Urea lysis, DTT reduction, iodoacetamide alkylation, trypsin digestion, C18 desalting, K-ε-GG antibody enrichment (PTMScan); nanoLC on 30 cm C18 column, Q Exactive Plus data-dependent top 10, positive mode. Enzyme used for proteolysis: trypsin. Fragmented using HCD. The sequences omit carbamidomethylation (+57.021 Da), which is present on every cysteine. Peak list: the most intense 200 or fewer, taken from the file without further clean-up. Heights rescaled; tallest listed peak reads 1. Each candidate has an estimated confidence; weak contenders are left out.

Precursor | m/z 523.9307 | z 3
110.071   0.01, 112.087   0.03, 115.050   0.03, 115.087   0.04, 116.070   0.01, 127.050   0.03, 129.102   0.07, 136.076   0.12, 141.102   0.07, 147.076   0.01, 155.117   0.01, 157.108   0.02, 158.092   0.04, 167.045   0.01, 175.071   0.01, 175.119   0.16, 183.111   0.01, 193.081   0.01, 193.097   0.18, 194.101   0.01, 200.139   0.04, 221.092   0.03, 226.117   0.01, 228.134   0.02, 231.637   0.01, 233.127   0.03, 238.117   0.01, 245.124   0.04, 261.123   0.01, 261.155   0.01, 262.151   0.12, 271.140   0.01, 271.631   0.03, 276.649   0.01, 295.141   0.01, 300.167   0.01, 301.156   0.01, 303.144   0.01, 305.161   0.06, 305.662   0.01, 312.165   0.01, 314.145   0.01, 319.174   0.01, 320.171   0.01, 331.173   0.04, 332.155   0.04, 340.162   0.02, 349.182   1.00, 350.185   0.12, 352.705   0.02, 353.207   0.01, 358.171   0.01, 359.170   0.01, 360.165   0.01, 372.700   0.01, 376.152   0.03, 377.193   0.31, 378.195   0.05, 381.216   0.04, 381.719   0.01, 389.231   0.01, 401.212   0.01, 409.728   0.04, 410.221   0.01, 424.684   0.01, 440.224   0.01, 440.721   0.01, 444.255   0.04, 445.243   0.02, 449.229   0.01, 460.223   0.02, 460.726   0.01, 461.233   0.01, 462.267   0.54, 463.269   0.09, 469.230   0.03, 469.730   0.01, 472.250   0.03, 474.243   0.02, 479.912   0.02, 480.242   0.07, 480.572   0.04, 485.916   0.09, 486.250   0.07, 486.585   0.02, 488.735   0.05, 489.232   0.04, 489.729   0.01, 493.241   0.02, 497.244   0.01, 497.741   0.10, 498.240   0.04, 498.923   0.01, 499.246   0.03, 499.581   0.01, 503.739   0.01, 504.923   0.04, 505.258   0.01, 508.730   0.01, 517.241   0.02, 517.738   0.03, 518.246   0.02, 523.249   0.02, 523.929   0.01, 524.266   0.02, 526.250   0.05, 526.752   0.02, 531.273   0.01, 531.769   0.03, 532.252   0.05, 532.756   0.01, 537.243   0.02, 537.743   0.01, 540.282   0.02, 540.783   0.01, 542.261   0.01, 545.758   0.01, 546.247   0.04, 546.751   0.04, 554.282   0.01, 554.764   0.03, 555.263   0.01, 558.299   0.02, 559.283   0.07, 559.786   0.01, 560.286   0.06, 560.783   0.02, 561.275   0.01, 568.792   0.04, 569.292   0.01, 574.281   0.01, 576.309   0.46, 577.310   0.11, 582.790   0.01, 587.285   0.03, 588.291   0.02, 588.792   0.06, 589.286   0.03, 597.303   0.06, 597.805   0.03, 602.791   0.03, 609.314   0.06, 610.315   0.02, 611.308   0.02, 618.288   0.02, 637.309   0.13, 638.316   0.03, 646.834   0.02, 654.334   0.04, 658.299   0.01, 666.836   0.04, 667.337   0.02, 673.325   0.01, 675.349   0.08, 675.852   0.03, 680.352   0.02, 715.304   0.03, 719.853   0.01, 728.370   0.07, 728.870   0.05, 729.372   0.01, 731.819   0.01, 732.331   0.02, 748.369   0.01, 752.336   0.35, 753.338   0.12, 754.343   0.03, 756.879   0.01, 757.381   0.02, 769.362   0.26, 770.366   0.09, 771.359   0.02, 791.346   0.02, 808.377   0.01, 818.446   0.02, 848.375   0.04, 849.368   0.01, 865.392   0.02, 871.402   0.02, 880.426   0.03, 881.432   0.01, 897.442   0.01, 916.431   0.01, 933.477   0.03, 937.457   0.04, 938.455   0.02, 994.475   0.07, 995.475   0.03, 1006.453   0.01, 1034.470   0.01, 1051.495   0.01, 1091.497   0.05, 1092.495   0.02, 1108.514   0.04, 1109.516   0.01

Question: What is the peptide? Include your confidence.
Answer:
#1 GYRPYDK[GG]NISSR | very strong, 99%

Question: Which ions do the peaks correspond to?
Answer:
| m/z | ion |
|---|---|
| 175.119 | y1 +R |
| 262.151 | y2 +S |
| 349.182 | y3 +S |
| 462.267 | y4 +I |
| 231.637 | y4++ |
| 576.309 | y5 +N |
| 818.446 | y6 +K[GG] |
| 409.728 | y6++ |
| 933.477 | y7 +D |
| 597.303 | y9++ +PY |
| 675.349 | y10++ +R |
| 756.879 | y11++ +Y |
| 504.923 | y11+++ |
| 221.092 | b2 +GY |
| 377.193 | b3 +R |
| 474.243 | b4 +P |
| 637.309 | b5 +Y |
| 752.336 | b6 +D |
| 994.475 | b7 +K[GG] |
| 497.741 | b7++ |
| 1108.514 | b8 +N |
| 554.764 | b8++ |
| 611.308 | b9++ +I |
| 157.108 | y1-H2O |
| 158.092 | y1-NH3 |
| 245.124 | y2-NH3 |
| 331.173 | y3-H2O |
| 332.155 | y3-NH3 |
| 444.255 | y4-H2O |
| 445.243 | y4-NH3 |
| 558.299 | y5-H2O |
| 559.283 | y5-NH3 |
| 401.212 | y6-NH3++ |
| 666.836 | y10-NH3++ |
| 748.369 | y11-NH3++ |
| 360.165 | b3-NH3 |
| 488.735 | b7-H2O++ |
| 1091.497 | b8-NH3 |
| 545.758 | b8-H2O++ |
| 546.247 | b8-NH3++ |
| 602.791 | b9-NH3++ |
| 193.097 | a2 |
| 609.314 | a5 |
| 523.929 | precursor+++ |
| 147.076 | int(SS-CO) |
| 175.071 | int(SS) |
| 200.139 | int(NI-CO) |
| 228.134 | int(NI) |
| 233.127 | int(PY-CO) |
| 261.123 | int(PY) |
| 320.171 | int(YR) |
| 358.171 | int(DK[GG]) |
| 376.152 | int(PYD) |
| 532.252 | int(RPYD) |
| 618.288 | int(PYDK[GG]) |
| 732.331 | int(PYDK[GG]N) |
| 112.087 | imm R-NH3 |
| 136.076 | imm Y |
| 194.101 | a2 isotope |
| 350.185 | y3 isotope |
| 378.195 | b3 isotope |
| 463.269 | y4 isotope |
| 498.240 | b7++ isotope |
| 505.258 | y11+++ isotope |
| 546.751 | b8-NH3++ isotope |
| 555.263 | b8++ isotope |
| 577.310 | y5 isotope |
| 597.805 | y9++ isotope |
| 610.315 | a5 isotope |
| 638.316 | b5 isotope |
| 667.337 | y10-NH3++ isotope |
| 675.852 | y10++ isotope |
| 753.338 | b6 isotope |
| 754.343 | b6 2nd isotope |
| 995.475 | b7 isotope |
| 1092.495 | b8-NH3 isotope |
| 1109.516 | b8 isotope |